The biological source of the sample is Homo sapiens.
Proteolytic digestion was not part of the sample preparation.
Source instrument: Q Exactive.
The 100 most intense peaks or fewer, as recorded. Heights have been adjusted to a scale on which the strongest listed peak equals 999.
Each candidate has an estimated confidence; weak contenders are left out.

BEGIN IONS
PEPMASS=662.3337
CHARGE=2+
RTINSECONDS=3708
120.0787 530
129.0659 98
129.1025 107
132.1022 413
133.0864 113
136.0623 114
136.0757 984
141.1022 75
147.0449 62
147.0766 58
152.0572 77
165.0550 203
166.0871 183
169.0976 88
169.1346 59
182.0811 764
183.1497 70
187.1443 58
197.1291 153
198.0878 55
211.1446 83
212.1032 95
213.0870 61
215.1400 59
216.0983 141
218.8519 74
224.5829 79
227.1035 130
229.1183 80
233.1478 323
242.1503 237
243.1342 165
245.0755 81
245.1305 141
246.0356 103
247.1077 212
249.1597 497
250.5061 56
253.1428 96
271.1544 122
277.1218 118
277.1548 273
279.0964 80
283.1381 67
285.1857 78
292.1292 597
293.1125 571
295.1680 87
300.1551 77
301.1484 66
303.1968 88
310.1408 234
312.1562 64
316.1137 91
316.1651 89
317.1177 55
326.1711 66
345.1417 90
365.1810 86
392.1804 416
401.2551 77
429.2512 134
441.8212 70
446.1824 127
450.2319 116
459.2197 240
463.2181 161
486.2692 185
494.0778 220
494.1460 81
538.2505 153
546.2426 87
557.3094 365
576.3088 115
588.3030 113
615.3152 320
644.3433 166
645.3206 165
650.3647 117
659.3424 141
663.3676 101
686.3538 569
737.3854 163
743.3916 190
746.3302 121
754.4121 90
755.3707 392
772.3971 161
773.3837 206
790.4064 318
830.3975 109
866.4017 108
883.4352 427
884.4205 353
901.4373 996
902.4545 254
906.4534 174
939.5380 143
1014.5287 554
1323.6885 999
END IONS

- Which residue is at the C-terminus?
  Tyrosine (Y)

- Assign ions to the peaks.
  182.0811 y1 +Y, 310.1408 y2 +Q, 169.0976 b2 +AP, 316.1651 b3 +F, 429.2512 b4 +L, 557.3094 b5 +Q, 686.3538 b6 +E, 773.3837 b7 +S, 901.4373 b8 +Q, 1014.5287 b9 +I, 292.1292 y2-H2O, 293.1125 y2-NH3, 755.3707 b7-H2O, 883.4352 b8-H2O, 884.4205 b8-NH3, 141.1022 a2, 401.2551 a4, 345.1417 internal QES, 486.2692 internal PFLQ, 615.3152 internal PFLQE, 120.0787 imm(F), 136.0757 imm(Y)

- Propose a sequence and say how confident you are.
  #1 APFLQESQIQY	0.99

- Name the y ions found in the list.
  y1 and y2.

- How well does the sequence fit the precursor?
  That is an error of +1.6 ppm, since the calculated m/z is 662.3326.